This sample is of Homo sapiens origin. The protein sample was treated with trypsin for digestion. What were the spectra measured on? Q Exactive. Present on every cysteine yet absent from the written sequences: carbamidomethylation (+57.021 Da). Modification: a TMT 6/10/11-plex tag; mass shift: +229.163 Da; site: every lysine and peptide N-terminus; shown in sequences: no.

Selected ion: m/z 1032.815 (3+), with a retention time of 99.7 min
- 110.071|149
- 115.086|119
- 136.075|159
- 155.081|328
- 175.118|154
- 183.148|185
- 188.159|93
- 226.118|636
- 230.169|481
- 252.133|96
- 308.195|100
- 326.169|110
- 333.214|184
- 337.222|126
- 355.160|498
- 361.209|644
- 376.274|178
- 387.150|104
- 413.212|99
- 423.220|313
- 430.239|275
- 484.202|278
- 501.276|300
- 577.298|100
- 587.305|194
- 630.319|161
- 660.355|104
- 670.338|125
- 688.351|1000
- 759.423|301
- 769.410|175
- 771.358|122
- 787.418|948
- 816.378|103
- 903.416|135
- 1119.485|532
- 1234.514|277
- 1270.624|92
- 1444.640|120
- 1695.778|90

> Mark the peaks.
| m/z | ion |
|---|---|
| 155.081 | int PG |
| 175.118 | y1 |
| 226.118 | int PQ |
| 230.169 | intact tag |
| 252.133 | int PGP |
| 308.195 | int PPL |
| 326.169 | int PLN(+0.98) |
| 333.214 | a1 |
| 355.160 | int PQE |
| 361.209 | b1 |
| 387.150 | int QEE |
| 413.212 | y4-NH3 |
| 423.220 | int PPLN(+0.98) |
| 430.239 | y4 |
| 484.202 | int PQEE |
| 501.276 | y5 |
| 577.298 | int PGPPLN(+0.98) |
| 587.305 | b3 |
| 630.319 | y6 |
| 660.355 | a4 |
| 670.338 | b4-H2O |
| 688.351 | b4 |
| 759.423 | a5 |
| 769.410 | b5-H2O |
| 771.358 | y15^2 |
| 787.418 | b5 |
| 816.378 | y8 |
| 903.416 | y9 |
| 1119.485 | y11 |
| 1234.514 | y12 |
| 1270.624 | b9 |
| 1444.640 | y14 |
| 1695.778 | y17 |

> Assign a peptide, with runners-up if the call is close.
MPETVPQEEMPGPPLN(+0.98)SESGEEAPTGR, probability 0.99

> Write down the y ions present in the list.
y1, y4, y5, y6, y8, y9, y11, y12, y14, y15 and y17.

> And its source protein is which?
DNA-directed RNA polymerase I subunit RPA34 (POLR1G, O15446), residues 472 to 498.